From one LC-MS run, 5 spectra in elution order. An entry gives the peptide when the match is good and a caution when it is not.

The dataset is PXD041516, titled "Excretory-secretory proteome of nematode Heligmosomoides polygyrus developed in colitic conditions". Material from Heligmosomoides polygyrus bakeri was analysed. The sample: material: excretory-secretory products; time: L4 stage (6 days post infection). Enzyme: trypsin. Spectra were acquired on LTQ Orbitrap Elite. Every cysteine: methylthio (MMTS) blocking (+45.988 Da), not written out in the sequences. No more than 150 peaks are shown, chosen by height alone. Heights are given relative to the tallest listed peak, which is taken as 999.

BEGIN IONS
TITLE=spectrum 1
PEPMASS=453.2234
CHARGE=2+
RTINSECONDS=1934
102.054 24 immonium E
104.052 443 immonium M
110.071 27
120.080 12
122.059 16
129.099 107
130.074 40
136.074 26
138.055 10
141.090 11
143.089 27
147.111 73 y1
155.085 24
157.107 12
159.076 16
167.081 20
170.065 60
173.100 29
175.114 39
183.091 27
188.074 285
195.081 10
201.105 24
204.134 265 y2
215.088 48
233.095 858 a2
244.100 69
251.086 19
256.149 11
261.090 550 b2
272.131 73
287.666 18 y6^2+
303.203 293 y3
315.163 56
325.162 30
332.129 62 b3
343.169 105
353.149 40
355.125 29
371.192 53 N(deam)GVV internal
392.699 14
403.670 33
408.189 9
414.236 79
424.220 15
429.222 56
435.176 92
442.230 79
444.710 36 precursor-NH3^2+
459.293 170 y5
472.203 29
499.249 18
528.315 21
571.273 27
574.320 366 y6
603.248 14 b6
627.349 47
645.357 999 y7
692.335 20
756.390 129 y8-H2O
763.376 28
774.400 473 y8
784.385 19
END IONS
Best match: MEAN(deam)GVVGK
Probability correct: 0.99
Intensity explained: 72%
Taxon: Heligmosomoides polygyrus
Measured neutral mass: 904.432 Da
Order not fixed by the main ion series: G5-V6

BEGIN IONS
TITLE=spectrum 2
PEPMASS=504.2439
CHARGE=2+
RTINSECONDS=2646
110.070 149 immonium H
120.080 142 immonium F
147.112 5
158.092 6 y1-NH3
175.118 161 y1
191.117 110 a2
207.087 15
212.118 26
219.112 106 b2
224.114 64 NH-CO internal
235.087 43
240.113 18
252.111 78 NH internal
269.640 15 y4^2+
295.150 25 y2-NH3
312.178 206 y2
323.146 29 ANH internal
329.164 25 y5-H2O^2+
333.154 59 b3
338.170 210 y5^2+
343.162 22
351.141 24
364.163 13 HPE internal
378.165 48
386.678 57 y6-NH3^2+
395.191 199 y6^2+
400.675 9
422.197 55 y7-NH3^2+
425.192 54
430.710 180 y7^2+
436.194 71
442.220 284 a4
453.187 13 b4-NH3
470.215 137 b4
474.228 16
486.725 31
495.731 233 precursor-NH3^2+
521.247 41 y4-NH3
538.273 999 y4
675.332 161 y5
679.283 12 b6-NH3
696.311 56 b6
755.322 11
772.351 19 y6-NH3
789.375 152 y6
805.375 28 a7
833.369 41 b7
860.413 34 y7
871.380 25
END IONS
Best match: FANHPEHR
Probability correct: 0.99
Intensity explained: 91%
Taxon: Heligmosomoides polygyrus
Measured neutral mass: 1006.473 Da
Order not fixed by the main ion series: P5-E6

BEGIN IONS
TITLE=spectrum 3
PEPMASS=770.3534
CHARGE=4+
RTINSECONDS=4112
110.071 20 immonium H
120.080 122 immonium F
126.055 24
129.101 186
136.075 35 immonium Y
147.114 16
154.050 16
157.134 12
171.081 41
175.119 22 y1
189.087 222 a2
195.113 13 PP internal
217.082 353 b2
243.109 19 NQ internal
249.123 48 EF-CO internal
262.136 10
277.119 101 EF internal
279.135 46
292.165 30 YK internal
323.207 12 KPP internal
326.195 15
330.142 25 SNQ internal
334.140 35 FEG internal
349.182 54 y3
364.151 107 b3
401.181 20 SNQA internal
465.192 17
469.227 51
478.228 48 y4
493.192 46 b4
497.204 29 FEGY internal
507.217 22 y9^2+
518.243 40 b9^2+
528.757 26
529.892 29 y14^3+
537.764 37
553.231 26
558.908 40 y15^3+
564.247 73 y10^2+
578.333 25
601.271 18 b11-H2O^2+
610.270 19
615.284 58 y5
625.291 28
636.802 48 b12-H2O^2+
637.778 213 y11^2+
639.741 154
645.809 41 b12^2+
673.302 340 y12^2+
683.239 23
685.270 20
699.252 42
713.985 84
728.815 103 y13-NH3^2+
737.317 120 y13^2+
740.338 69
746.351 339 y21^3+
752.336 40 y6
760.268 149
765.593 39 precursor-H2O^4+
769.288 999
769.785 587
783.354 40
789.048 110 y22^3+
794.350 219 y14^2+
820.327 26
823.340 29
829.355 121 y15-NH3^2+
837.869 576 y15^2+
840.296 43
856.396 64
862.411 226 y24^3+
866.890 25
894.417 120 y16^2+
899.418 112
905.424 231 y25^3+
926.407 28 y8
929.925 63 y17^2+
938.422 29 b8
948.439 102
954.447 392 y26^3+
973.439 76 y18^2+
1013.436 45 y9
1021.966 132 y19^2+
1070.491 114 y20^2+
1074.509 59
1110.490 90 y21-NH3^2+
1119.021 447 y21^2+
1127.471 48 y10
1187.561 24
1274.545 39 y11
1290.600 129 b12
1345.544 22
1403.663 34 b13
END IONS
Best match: SEFEGYKPPPSAISNQAFNSSSHHESSR with an M+1 precursor
Probability correct: 0.99
Intensity explained: 65%
Taxon: Heligmosomoides polygyrus
Measured neutral mass: 3077.384 Da (M+1 peak)
Order not fixed by the main ion series: S1-E2, G5-Y6

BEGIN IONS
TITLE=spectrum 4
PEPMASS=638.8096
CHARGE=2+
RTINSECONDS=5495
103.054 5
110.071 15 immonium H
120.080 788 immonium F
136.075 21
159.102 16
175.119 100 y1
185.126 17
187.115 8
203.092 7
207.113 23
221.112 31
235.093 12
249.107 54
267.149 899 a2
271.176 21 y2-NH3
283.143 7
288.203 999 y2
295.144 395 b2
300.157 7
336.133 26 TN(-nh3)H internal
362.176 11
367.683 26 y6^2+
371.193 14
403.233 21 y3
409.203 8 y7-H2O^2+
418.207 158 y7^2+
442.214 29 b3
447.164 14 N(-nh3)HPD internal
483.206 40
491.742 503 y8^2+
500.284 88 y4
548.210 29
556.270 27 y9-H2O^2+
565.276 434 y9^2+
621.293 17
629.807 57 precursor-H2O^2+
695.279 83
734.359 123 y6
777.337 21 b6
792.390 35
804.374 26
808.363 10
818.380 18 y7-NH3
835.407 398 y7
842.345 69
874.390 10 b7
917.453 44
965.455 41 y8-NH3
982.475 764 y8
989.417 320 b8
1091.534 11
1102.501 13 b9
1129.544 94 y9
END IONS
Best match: FFFTN(-nh3)HPDLR
Probability correct: 0.75
Measured neutral mass: 1275.605 Da

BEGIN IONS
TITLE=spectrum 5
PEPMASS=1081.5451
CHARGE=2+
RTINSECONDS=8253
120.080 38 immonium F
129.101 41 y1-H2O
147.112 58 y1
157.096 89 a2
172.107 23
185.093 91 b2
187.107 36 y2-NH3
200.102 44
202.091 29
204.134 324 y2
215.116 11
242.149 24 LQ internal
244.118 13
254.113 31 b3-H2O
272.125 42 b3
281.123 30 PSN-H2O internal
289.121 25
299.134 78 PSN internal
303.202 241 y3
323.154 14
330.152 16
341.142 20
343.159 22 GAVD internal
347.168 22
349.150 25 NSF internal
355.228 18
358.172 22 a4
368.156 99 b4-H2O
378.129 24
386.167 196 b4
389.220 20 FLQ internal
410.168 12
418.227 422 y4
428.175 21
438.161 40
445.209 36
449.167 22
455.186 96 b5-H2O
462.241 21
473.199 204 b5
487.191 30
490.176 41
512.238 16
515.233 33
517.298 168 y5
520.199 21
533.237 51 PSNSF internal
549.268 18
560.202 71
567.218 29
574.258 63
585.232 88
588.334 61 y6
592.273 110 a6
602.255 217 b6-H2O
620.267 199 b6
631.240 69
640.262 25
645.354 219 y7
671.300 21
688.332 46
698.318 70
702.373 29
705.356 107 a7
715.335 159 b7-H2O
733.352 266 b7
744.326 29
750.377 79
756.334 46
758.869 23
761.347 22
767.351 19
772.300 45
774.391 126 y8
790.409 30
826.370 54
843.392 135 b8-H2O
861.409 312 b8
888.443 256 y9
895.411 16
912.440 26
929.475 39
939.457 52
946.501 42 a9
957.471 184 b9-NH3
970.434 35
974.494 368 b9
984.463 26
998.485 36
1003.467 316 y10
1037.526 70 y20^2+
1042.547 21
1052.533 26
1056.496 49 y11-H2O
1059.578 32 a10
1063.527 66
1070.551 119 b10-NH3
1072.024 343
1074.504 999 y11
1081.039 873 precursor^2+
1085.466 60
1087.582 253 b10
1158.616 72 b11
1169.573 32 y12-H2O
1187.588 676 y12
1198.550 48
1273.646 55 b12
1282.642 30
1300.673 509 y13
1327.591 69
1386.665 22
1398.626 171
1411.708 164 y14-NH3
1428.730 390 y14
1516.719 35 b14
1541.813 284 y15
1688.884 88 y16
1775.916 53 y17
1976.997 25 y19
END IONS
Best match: SPSNSFLQLIADNEGAVDVGK with an M+1 precursor
Probability correct: 0.99
Intensity explained: 80%
Taxon: Heligmosomoides polygyrus
Measured neutral mass: 2161.076 Da (M+1 peak)
Order not fixed by the main ion series: none